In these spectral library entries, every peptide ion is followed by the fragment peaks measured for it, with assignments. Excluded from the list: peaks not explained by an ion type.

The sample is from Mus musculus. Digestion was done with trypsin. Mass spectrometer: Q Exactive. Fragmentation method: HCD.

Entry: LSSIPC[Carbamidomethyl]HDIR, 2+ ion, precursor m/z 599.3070
m/z 797.372 RelativeIntensity 999 annotation y6 / m/z 86.097 RelativeIntensity 494 annotation immonium L/I / m/z 270.145 RelativeIntensity 449 annotation b3-H2O / m/z 288.203 RelativeIntensity 420 annotation y2 / m/z 399.190 RelativeIntensity 268 annotation y6^2 / m/z 175.119 RelativeIntensity 160 annotation y1 /
m/z 173.128 RelativeIntensity 157 annotation a2 / m/z 510.177 RelativeIntensity 129 annotation PC[Carbamidomethyl]HD internal / m/z 201.124 RelativeIntensity 104 annotation b2 / m/z 288.155 RelativeIntensity 100 annotation b3 / m/z 997.476 RelativeIntensity 80 annotation y8 / m/z 183.113 RelativeIntensity 74 annotation b2-H2O /
m/z 110.072 RelativeIntensity 63 annotation immonium H / m/z 700.318 RelativeIntensity 58 annotation y5 / m/z 1084.532 RelativeIntensity 55 annotation y9 / m/z 383.230 RelativeIntensity 49 annotation b4-H2O / m/z 780.349 RelativeIntensity 45 annotation y6-NH3 / m/z 540.291 RelativeIntensity 41 annotation y4 /
m/z 542.762 RelativeIntensity 26 annotation y9^2 / m/z 258.091 RelativeIntensity 25 annotation PC[Carbamidomethyl] internal / m/z 403.229 RelativeIntensity 24 annotation y3 / m/z 910.415 RelativeIntensity 23 annotation b8 / m/z 455.733 RelativeIntensity 19 annotation y7^2
Match probability: 99%